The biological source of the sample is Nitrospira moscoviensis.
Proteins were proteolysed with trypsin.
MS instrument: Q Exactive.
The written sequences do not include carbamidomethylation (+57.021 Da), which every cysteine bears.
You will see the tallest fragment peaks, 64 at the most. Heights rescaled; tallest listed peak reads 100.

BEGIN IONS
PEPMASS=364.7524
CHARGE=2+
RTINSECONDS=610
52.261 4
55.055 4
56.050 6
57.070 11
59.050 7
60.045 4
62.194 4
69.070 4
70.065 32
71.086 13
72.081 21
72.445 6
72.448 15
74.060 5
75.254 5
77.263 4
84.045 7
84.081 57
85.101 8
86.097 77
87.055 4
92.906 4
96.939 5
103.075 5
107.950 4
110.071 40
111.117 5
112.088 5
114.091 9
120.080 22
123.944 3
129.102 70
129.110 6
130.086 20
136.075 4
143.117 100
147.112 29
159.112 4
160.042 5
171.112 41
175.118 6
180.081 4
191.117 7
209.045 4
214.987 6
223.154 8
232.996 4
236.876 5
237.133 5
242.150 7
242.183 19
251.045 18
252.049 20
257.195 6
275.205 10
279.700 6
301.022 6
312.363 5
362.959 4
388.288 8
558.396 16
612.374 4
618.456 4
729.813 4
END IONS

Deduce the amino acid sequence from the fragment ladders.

A neutral mass of 727.490 Da follows from the precursor at m/z 364.7524 with charge 2+.

From the C-terminus, the y series, with water plus one proton (19.018) as its origin:
y1 147.112: +128.094 = K
y2 275.205: +128.093 = K
y3 388.288: +113.083 = L/I
y5 558.396: +170.108 = a gap (could be A + V, or G + L/I, in either order)
Interval from the last y ion to the full peptide (MH+): 170.10 = a gap (could be A + V, or G + L/I, in either order)

b ladder as read from the N-terminus, with a proton (1.007) as the base:
b2 171.112: +170.105 = a gap (could be A + V, or G + L/I, in either order)
b3 242.150: +71.038 = A

From b 242.150, y 388.288 and the neutral mass: 99.07 = V

Together the steps give <170.105>AVLKK, with each open stretch written as its mass. L stands for leucine or isoleucine, which have the same mass.

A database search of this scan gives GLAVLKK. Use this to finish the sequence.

The gap of 170.105 is GL, calculated 170.106.
Whole peptide: calculated 727.496 Da, measured 727.490.

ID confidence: 95%
Annotated peaks:
72.08	imm. V
84.08	imm. K-NH3
86.10	imm. L/I
129.10	y1-H2O
130.09	y1-NH3
143.12	a2
147.11	y1
171.11	b2
242.15	b3
257.20	y2-H2O
275.21	y2
279.70	y5 2+
388.29	y3
558.40	y5